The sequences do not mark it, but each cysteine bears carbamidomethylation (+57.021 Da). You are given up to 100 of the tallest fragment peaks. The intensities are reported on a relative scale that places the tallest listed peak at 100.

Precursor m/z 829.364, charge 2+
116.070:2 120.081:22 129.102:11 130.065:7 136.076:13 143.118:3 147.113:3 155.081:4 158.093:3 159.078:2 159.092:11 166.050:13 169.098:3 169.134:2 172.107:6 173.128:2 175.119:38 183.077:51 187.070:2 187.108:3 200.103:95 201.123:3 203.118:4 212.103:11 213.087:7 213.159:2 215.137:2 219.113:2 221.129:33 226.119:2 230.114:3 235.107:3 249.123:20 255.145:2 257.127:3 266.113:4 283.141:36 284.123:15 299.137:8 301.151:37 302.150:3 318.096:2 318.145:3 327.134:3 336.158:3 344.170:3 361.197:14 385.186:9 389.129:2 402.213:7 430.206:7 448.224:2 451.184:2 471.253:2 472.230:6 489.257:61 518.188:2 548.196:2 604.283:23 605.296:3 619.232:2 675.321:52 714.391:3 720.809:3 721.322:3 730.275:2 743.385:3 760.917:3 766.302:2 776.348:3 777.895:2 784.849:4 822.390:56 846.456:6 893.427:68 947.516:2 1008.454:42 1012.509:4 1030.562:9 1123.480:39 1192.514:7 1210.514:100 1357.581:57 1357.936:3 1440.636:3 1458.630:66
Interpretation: AQTFSDDAFADQWR
Confidence: 99%
Close rivals: none in contention
Monoisotopic mass: 1656.7168 Da
Intensity explained: 84%
Bond coverage: 12 of 13
Taxon: Frankia alni
Order not fixed by the main ion series: A1-Q2
Marked peaks:
120.081: Imm-F
158.093: y1-NH3
159.078: int DA-CO
159.092: Imm-W
172.107: a2
175.119: y1
183.077: b2-NH3
187.070: int DA
200.103: b2
212.103: int QT-H2O
219.113: int AF
221.129: int TF-CO
230.114: int QT
235.107: int FS
249.123: int TF
283.141: b3-H2O
284.123: b3-NH3
301.151: b3
318.096: int SDD
318.145: int TFS-H2O
336.158: int TFS
344.170: y2-NH3
361.197: y2
389.129: int SDDA
430.206: b4-H2O
451.184: int TFSD
472.230: y3-NH3
489.257: y3
604.283: y4
675.321: y5
720.809: y12-H2O^2
784.849: y13-H2O^2
822.390: y6
893.427: y7
1008.454: y8
1123.480: y9
1210.514: y10
1357.581: y11
1458.630: y12

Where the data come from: In terms of species, the sample is from Frankia alni ACN14a. The sample: strain: ACN14a. The proteins had been digested by trypsin. Spectra from Q Exactive.